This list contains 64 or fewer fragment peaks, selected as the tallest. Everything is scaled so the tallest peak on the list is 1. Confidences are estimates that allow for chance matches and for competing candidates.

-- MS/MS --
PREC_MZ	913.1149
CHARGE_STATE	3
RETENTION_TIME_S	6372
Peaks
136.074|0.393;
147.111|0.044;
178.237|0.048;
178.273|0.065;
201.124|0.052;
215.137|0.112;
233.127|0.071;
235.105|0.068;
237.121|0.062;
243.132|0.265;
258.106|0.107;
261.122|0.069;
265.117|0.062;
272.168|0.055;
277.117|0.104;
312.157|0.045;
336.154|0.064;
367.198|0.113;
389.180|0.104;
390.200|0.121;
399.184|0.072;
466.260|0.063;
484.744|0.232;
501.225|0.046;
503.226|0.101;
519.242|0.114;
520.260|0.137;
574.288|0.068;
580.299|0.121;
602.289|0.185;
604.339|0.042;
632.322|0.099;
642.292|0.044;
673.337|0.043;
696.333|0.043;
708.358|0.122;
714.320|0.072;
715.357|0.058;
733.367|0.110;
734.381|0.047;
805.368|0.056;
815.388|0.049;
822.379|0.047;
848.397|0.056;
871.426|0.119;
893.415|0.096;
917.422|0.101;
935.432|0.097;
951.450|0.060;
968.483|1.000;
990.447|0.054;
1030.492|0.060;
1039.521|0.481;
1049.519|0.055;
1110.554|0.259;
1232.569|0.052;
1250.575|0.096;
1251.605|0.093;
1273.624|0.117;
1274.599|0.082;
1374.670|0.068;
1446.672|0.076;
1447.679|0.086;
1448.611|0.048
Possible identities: {"LEFELTDSLSDITYAAPYQNVGYK": "very high"}
Calculated monoisotopic mass: 2736.3170 Da
Precursor error: +2.1 ppm
Share of listed intensity explained: 81%
Bonds covered: 19 of 23
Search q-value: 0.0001
Neutral mass: 2736.323 Da
Order not fixed by the main ion series: L1-E2, L9-D11, G22-Y23
Annotated peaks: [(136.074, "Y immonium"), (147.111, "y1"), (201.124, "internal-SL"), (215.137, "a2"), (233.127, "internal-PY-CO"), (235.105, "internal-YA"), (237.121, "internal-TY-CO"), (243.132, "b2"), (261.122, "internal-PY"), (265.117, "internal-TY"), (277.117, "internal-EF"), (336.154, "internal-TYA"), (367.198, "y3"), (389.180, "internal-PYQ"), (390.200, "b3"), (466.260, "y4"), (484.744, "y8++"), (501.225, "b4-H2O"), (519.242, "b4"), (520.260, "y9++"), (580.299, "y5"), (602.289, "internal-PYQNV"), (632.322, "b5"), (708.358, "y6"), (715.357, "b6-H2O"), (733.367, "b6"), (848.397, "b7"), (871.426, "y7"), (893.415, "y16-NH3++"), (917.422, "b8-H2O"), (935.432, "b8"), (951.450, "y8-NH3"), (968.483, "y8"), (1030.492, "b9-H2O"), (1039.521, "y9"), (1110.554, "y10"), (1232.569, "b11-H2O"), (1250.575, "b11"), (1273.624, "y11"), (1374.670, "y12"), (1446.672, "b13-H2O"), (1447.679, "b13-H2O isotope")]

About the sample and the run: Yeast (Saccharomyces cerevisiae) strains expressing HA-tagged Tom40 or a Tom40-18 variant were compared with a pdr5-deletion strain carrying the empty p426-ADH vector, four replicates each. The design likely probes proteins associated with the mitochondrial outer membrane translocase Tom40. Recorded for this sample: organism: Saccharomyces cerevisiae. The digestion used trypsin. Fragmentation | HCD.